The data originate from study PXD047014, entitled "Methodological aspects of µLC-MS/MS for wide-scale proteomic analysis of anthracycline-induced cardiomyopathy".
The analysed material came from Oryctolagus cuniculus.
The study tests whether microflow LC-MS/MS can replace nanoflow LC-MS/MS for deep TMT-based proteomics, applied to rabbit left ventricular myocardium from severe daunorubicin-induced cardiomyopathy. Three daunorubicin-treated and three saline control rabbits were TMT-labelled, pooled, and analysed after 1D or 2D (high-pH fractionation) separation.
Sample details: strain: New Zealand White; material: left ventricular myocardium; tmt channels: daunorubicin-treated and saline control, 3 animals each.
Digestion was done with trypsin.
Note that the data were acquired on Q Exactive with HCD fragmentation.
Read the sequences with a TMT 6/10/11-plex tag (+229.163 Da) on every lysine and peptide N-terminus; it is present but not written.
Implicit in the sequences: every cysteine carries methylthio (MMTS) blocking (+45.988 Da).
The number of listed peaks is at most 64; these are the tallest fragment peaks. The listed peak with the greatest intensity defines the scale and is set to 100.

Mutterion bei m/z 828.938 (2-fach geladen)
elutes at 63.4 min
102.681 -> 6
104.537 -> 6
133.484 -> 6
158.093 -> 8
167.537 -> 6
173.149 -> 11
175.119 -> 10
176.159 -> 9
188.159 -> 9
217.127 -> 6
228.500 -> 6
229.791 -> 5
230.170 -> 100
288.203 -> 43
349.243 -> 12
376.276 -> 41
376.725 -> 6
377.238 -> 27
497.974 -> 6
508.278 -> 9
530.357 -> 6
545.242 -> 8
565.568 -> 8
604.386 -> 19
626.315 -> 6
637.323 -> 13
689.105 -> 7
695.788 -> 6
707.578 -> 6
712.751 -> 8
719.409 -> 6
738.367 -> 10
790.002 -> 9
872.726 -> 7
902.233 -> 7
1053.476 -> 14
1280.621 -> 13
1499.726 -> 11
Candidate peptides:
1. FMETAEDLDK [0.90]
PTMs: only the fixed ones | Chemical formula: C67[13C]8H119N13[15N]2O24S | Calculated monoisotopic mass: 1655.8482 Da | Bonds covered: 7 of 9 | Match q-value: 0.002
Fragment ions:
230.17 cleaved tag
349.24 a1
376.28 y1
377.24 b1
508.28 b2
604.39 y3
637.32 b3
719.41 y4
738.37 b4
1053.48 b7
1280.62 y9